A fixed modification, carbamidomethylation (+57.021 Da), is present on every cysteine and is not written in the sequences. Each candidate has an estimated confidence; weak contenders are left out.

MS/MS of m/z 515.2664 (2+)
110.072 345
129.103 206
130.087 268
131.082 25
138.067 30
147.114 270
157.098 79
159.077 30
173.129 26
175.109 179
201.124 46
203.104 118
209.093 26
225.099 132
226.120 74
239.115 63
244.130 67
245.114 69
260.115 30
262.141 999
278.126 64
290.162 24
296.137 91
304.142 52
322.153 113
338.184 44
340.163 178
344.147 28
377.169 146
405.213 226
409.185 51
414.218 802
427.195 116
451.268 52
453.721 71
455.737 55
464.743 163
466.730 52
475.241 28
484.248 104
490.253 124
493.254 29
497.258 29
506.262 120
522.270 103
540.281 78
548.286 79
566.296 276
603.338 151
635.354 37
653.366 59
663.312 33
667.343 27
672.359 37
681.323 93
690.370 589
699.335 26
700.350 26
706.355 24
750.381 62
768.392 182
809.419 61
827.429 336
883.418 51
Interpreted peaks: immonium H at 110.072, y_1-H2O+ at 129.103, y_1-NH3+ at 130.087, y_1+ at 147.114, int. SL-CO at 173.129, a_2+ at 175.109, int. SL at 201.124, b_2+ at 203.104, int. HS at 225.099, int. TH at 239.115, y_2-H2O+ at 244.130, y_2-NH3+ at 245.114, y_2+ at 262.141, b_3-H2O+ at 322.153, int. HSL at 338.184, b_3+ at 340.163, int. LDD at 344.147, y_3+ at 377.169, y_7-H2O++ at 405.213, b_4-H2O+ at 409.185, y_7++ at 414.218, b_4+ at 427.195, int. HSLL at 451.268, y_8-H2O++ at 455.737, y_8++ at 464.743, y_4+ at 490.253, precursor-H2O++ at 506.262, b_5-H2O+ at 522.270, b_5+ at 540.281, y_5+ at 603.338, b_6-H2O+ at 635.354, b_6+ at 653.366, y_6-H2O+ at 672.359, y_6+ at 690.370, b_7-H2O+ at 750.381, b_7+ at 768.392, y_7-H2O+ at 809.419, y_7+ at 827.429, b_8+ at 883.418
First choice: TTHSLLDDK (confident, 99%)
Modified residues: none | Elemental formula: C43H72N12O17 | Intensity explained: 83% | From protein: Regulator of G-protein signaling 1 (RGS1, Q08116) | Position in protein: 29-37 | Species: Homo sapiens | Precursor neutral mass: 1028.518 Da

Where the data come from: Species of origin: Homo sapiens. Fragmentation technique: HCD.